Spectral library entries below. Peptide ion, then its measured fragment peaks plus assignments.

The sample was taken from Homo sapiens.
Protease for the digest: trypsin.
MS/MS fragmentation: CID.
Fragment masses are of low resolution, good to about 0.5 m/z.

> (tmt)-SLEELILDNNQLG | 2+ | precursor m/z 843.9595
559.2(27)
585.2(47)
660.3(148) <y6>
661.3(50) <y6 isotope>
688.5(26) <b4>
741.5(64)
744.5(30)
750.2(344)
751.0(83)
756.3(49)
758.9(33)
766.0(28)
772.6(27)
773.4(278) <y7>
774.4(131) <y7 isotope>
775.4(28)
781.1(53)
784.6(27)
787.6(25)
788.6(35)
789.5(38)
798.0(135)
801.5(52) <b5>
802.4(32) <b5 isotope>
806.7(1000)
807.4(223)
808.6(38)
810.0(76)
810.7(54)
811.7(30)
814.8(47)
816.1(75)
818.4(34)
819.4(30)
821.2(97)
822.1(67)
825.1(34)
826.9(264)
827.8(57)
828.5(41)
829.6(75)
830.7(57)
831.6(100)
832.6(151)
833.3(71)
834.1(57)
835.3(88) <parent-H2O++>
836.1(154)
837.2(46)
838.2(29)
886.5(68) <y8>
914.6(340) <b6>
915.5(192) <b6 isotope>
916.6(48)
917.6(26)
931.8(33)
1019.7(29)
1027.7(240) <b7>
1028.7(136) <b7 isotope>
1029.7(26)
1142.7(48) <b8>
1143.7(41) <b8 isotope>
1256.8(30) <b9>
1257.7(43) <y11>
Confidence: 99%

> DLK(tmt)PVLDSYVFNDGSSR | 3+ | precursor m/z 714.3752
425.3(68)
448.6(74)
449.6(44)
521.4(54)
540.4(46)
549.4(141) <b8++>
586.4(166) <b3>
587.3(42) <b3 isotope>
599.7(52)
622.0(230) <b9-H2O++>
624.5(58)
631.0(426) <b9++>
635.3(172) <y6>
636.2(44) <y6 isotope>
657.1(75)
671.5(188) <b10-H2O++ or y12-H2O++>
675.6(63)
676.5(58)
678.7(53)
679.6(143)
680.6(1000) <b10++ or y12++>
681.5(115)
683.2(52)
684.5(62)
687.7(47)
688.5(65)
689.6(63)
690.6(54)
691.6(69)
693.0(902)
694.0(92)
696.5(160)
697.6(139)
698.7(90)
699.8(168)
700.4(56)
702.7(233)
703.5(118)
705.2(169)
705.9(148)
730.8(45)
745.4(46)
754.1(196) <b11++>
755.4(60)
758.4(45)
761.1(75)
769.7(91)
770.4(61)
778.6(162) <y14++>
780.3(77)
782.3(521) <y7>
783.4(192) <y7 isotope>
784.4(48)
811.2(84) <b12++>
818.6(45)
864.5(51)
868.7(80) <b13++>
876.9(63)
881.4(330) <y8>
882.4(140) <y8 isotope>
897.0(100) <b14++>
940.8(73)
1044.5(72) <y9>
1246.7(54)
Confidence: 99%

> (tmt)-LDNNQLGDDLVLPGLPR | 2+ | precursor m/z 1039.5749
458.4(106) <b2>
539.4(156) <y5>
652.5(55) <y6>
714.4(77)
813.5(37)
814.4(83) <b5>
864.6(302) <y8>
865.6(75) <y8 isotope>
927.5(72) <b6>
950.2(45)
952.2(36)
977.0(45)
977.7(55)
979.6(278) <y9>
980.7(87) <y9 isotope>
982.5(57)
984.5(63) <b7>
990.4(38)
997.1(37)
998.1(43)
999.7(56)
1003.7(62)
1005.4(260)
1006.4(46)
1009.3(107)
1010.2(42)
1011.3(65)
1013.6(78)
1016.3(80)
1017.1(56)
1018.2(56)
1019.1(69)
1020.9(47)
1021.8(214)
1022.7(333)
1025.6(84)
1026.4(117)
1028.4(1000)
1029.2(195)
1030.8(272) <parent-H2O++>
1031.7(42)
1094.7(37) <y10>
1099.7(159) <b8>
1100.6(93) <b8 isotope>
1151.7(81) <y11>
1152.7(71) <y11 isotope>
1164.6(43)
1165.6(40)
1197.7(52) <b9-NH3>
1214.6(243) <b9>
1215.6(67) <b9 isotope>
1264.8(63) <y12>
1327.8(57) <b10>
1355.0(109)
1355.9(64)
1364.8(38)
1365.9(59)
1426.8(135) <b11>
1427.8(99) <b11 isotope>
1539.9(129) <b12>
1540.8(67) <b12 isotope>
1621.0(93) <y15>
1621.9(45) <y15 isotope>
1922.2(51)
Confidence: 99%